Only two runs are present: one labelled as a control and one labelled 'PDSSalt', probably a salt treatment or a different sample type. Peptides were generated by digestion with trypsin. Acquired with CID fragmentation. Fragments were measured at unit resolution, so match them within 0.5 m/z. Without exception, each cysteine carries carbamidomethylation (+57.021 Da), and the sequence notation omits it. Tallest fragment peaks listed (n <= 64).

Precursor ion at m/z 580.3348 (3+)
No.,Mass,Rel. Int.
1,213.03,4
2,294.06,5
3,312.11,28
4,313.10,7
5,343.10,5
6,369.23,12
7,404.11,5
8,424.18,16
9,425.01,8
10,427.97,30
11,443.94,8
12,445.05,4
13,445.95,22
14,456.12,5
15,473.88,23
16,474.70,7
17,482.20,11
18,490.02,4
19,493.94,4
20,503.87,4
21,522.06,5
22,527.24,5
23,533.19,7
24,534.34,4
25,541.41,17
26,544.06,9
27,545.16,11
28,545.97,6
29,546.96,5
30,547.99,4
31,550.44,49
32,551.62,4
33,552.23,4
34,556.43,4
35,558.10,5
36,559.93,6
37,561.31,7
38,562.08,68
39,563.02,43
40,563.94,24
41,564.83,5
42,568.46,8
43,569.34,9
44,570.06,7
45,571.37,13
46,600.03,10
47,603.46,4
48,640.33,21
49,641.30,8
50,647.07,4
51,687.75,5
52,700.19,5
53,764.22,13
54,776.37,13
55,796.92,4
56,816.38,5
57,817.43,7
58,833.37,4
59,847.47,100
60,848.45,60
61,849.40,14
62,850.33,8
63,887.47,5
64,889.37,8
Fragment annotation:
213.03  b2
369.23  b7^2
482.20  b9^2
533.19  y5
541.41  b5 or y10-H2O^2
550.44  y10^2
600.03  y11^2
640.33  b6
641.30  b6 iso1
764.22  y14^2
776.37  y7
889.37  y8
Interpretation: VLQSLVPILDQSVAEK
Match probability: 0.99
Chemical formula: C78H135N19O25
Precursor mass error: -2.9 ppm
Cleavages seen: 7 of 15
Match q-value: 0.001
Measured neutral mass: 1737.983 Da